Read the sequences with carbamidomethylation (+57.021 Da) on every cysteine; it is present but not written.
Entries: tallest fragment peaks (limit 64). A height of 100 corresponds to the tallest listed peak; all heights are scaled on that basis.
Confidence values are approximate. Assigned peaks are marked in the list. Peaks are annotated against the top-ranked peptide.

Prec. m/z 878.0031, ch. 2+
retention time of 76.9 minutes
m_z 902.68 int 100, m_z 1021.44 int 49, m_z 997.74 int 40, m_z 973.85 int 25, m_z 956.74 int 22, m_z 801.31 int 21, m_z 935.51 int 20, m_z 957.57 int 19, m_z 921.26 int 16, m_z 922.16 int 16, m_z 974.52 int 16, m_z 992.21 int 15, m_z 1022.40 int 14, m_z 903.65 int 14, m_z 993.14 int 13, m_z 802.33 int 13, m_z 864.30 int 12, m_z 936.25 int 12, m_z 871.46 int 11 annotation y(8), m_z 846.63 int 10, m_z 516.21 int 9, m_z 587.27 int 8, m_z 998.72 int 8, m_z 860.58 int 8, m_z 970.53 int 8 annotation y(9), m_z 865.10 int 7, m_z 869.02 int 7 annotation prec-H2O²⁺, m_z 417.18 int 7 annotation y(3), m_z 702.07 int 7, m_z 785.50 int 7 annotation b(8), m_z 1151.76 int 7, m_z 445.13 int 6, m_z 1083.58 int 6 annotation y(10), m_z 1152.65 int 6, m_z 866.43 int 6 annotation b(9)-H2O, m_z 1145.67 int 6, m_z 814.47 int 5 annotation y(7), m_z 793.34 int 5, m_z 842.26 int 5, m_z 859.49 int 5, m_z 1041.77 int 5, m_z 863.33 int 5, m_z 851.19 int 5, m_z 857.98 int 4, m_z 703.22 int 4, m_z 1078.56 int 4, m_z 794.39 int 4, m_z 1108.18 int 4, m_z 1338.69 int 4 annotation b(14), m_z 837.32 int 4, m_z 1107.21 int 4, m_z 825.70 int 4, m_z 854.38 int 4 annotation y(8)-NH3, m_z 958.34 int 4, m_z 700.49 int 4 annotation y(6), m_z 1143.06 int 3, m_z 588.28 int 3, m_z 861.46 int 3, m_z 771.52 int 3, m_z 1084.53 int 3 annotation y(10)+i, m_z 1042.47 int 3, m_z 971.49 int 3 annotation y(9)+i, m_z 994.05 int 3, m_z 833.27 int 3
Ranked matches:
1) LISDATALVGNGLIELR	0.90
Modifications: none
Molecular formula: C77H135N21O25
Calculated mass: 1753.9938 Da
Precursor error: -1.2 ppm
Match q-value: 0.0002
Order taken from the database: L1-A7, G12-I14, E15-R17

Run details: Digestion enzyme: trypsin. Fragmentation type: CID. The fragment scans are low resolution (about ±0.5 m/z).